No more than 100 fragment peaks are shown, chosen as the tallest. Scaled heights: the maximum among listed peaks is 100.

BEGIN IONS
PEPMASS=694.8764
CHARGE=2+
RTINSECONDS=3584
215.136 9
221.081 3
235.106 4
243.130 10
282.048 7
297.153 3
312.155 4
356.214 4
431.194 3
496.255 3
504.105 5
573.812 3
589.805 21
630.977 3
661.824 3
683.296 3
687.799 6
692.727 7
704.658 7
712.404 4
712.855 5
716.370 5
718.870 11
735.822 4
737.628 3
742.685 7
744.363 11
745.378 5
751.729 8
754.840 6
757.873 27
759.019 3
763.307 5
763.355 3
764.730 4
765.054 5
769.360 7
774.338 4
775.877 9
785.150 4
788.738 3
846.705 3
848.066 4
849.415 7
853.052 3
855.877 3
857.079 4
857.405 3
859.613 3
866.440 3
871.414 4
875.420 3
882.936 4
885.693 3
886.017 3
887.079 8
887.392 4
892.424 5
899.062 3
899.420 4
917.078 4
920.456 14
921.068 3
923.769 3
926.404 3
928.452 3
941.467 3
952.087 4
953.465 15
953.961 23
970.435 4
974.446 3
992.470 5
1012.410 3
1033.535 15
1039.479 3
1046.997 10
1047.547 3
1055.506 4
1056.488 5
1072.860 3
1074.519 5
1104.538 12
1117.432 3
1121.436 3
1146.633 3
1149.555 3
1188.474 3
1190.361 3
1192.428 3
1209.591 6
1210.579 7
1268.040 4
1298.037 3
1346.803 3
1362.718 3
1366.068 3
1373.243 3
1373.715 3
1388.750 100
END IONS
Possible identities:
1) ELILANQLMSEK | probable, 90%
Mods: none | Formula: C60H105N15O20S | Calculated mass: 1387.7381 Da | Mass error: +0.1 ppm | Explained intensity: 26% | Bond coverage: 4 of 11 | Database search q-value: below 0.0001 | Observed mass: 1387.738 Da
Marked peaks: 1388.750 -> precursor, 1033.535 -> y(9), 920.456 -> y(8), 243.130 -> b(2), 215.136 -> a(2), 849.415 -> y(7), 356.214 -> b(3), 573.812 -> y(10)^2+, 1146.633 -> y(10)

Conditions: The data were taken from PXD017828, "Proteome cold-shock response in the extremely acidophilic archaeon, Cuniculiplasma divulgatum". The biological material was derived from Cuniculiplasma divulgatum. The study asks how the acidophilic archaeon Cuniculiplasma divulgatum responds to a short cold shock. Triplicate exponential cultures grown at 37 °C were split; one half was placed at 0 °C for 3 h while the other half stayed at 37 °C, and intracellular proteomes were compared by label-free quantification. Sample details: strain: S5 (JCM 30642T); material: cells; medium: modified DSMZ medium 88. Enzyme used for proteolysis: trypsin.